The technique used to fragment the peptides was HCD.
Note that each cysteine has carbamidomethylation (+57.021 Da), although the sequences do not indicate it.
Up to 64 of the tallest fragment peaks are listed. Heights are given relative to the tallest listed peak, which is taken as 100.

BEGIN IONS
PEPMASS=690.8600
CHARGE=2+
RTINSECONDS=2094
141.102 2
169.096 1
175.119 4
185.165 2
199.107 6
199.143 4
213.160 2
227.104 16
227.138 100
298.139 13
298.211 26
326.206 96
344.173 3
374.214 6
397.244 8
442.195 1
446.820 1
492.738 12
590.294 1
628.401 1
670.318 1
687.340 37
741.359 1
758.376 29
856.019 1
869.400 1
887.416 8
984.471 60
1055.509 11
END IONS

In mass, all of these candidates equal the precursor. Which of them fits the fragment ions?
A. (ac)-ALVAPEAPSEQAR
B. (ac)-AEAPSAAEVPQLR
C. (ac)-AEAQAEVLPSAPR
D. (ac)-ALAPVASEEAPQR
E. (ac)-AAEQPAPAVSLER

Select A ((ac)-ALVAPEAPSEQAR). Matched b and y ion counts: 12 for A, 1 for B, 2 for C, 3 for D and 2 for E.

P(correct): 0.99
Peaks accounted for: int. AP-CO = 141.102, int. AP = 169.096, y1 = 175.119, int. LV-CO = 185.165, a2 = 199.143, int. LV = 213.160, b2 = 227.138, int. APE = 298.139, a3 = 298.211, b3 = 326.206, y6 2+ = 344.173, y3 = 374.214, b4 = 397.244, int. PSEQ = 442.195, y9 2+ = 492.738, y6-NH3 = 670.318, y6 = 687.340, y7 = 758.376, y8-H2O = 869.400, y8 = 887.416, y9 = 984.471, y10 = 1055.509